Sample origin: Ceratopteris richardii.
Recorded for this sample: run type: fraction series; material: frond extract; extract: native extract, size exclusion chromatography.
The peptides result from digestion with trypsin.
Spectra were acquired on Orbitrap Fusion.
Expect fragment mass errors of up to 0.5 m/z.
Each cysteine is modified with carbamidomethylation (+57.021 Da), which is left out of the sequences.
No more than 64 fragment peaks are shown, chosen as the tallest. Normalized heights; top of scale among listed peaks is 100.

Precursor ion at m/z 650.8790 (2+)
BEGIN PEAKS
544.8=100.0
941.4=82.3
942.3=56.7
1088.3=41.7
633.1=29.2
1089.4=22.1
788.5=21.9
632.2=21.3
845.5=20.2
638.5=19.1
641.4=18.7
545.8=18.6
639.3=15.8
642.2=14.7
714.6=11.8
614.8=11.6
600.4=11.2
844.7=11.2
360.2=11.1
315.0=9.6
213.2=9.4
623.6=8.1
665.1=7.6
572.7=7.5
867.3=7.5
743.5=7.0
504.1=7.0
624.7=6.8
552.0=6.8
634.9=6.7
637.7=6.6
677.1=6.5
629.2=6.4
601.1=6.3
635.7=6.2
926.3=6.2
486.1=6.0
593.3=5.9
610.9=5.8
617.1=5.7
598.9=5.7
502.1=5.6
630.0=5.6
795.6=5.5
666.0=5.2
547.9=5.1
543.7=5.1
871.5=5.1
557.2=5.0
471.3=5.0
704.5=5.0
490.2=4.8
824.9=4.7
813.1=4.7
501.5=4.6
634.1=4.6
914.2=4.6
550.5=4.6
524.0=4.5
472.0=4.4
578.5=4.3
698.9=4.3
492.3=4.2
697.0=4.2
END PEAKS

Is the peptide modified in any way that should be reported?
No reportable modification.

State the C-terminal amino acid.
K, that is, lysine.

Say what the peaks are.
y7 844.7; y8 +P 941.4; y9 +F 1088.3; y9^2 544.8; b2 +VL 213.2; b3 +F 360.2; b7-H2O 795.6; y8 iso1 942.3; y9 iso1 1089.4

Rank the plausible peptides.
VLFPDQLILDK
Certainty: very high

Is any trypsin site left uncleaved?
None present.